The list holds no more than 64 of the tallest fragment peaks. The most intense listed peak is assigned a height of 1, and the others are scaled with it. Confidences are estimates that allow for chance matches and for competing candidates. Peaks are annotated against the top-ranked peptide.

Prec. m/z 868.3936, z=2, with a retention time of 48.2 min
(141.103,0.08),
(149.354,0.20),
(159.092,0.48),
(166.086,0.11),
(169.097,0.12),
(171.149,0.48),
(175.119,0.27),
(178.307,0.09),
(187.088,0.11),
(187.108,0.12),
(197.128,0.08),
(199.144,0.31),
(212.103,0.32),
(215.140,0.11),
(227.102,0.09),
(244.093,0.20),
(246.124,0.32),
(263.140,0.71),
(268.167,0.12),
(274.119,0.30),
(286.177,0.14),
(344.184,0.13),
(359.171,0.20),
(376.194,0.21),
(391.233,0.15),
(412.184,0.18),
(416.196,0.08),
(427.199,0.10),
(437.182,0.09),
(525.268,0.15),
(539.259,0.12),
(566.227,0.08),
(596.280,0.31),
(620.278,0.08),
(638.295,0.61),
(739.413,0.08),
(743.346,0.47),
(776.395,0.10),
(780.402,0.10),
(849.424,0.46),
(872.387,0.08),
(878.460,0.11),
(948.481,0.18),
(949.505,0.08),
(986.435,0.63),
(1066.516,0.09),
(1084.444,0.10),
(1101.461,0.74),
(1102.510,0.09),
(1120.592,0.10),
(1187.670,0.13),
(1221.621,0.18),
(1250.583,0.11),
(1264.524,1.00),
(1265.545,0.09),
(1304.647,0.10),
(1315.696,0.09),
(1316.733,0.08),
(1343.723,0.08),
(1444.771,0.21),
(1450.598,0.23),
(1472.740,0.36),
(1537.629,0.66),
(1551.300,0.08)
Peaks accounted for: {"175.119": "y1 +R", "376.194": "y3 +SN", "539.259": "y4 +Y", "596.280": "y5 +G", "743.346": "y6 +F", "872.387": "y7 +E", "986.435": "y8 +N", "1101.461": "y9 +D", "1264.524": "y10 +Y", "1450.598": "y11 +W", "1537.629": "y12 +S", "199.144": "b2 +VV", "286.177": "b3 +S", "359.171": "y3-NH3", "1084.444": "y9-NH3", "268.167": "b3-H2O", "171.149": "a2", "169.097": "VS-H2O internal", "187.108": "VS internal", "244.093": "NE internal", "246.124": "SW-CO internal", "274.119": "SW internal", "437.182": "SWY internal", "159.092": "Imm-W"}
Best candidate: VVSWYDNEFGYSNR
Match confidence: confident, 99%
Lower-ranked matches: none found
PTMs: none; Precursor mass error: +5.1 ppm; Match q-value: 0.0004

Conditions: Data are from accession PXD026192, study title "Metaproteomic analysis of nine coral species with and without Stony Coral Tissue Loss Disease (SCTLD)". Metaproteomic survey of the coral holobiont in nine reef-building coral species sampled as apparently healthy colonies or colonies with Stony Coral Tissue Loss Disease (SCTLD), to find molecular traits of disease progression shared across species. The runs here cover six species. Recorded for this sample: organism: Pseudodiploria strigosa; material: coral nubbin (tissue with skeleton). Digestion protease: trypsin. Mass spectrometer used: Orbitrap Fusion Lumos.